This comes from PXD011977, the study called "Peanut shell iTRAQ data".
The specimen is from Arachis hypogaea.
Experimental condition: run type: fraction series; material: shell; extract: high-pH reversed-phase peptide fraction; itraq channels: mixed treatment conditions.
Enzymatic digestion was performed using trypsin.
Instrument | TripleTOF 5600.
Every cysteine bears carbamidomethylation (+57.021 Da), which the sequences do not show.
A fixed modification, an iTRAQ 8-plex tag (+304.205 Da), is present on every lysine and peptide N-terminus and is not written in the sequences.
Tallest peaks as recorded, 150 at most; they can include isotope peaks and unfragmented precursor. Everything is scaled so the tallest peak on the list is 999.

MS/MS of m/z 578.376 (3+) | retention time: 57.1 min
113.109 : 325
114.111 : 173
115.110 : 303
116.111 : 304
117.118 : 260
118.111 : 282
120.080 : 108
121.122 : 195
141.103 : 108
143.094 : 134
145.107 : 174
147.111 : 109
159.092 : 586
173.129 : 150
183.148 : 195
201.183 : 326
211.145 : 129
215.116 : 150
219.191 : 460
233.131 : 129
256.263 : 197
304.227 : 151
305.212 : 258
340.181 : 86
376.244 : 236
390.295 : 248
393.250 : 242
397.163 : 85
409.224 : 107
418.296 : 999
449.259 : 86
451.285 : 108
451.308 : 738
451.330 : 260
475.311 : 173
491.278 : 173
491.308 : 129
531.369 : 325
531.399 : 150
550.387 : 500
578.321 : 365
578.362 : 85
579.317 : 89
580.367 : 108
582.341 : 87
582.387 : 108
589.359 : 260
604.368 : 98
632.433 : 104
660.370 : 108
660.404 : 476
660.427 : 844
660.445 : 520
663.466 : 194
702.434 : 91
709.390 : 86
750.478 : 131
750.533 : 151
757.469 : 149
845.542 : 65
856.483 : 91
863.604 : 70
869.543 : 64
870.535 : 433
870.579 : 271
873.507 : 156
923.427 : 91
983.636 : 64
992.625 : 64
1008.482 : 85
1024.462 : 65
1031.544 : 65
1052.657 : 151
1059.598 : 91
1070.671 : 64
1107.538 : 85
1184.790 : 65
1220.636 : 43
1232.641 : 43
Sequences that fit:
1. LIEPLLSLVK (secure)
Chemical formula: C68[13C]14H145N17[15N]2O20 | Intensity explained: 40% | Precursor neutral mass: 1732.106 Da
Fragment matches: 113.109 -> reporter | 114.111 -> reporter | 115.110 -> reporter | 116.111 -> reporter | 117.118 -> reporter | 118.111 -> reporter | 121.122 -> reporter | 305.212 -> intact tag | 390.295 -> a1 | 418.296 -> b1 | 451.308 -> y1 | 531.369 -> b2 | 550.387 -> y2 | 632.433 -> a3 | 660.427 -> b3 | 663.466 -> y3 | 757.469 -> b4 | 983.636 -> b6 | 1052.657 -> b7-H2O | 1070.671 -> b7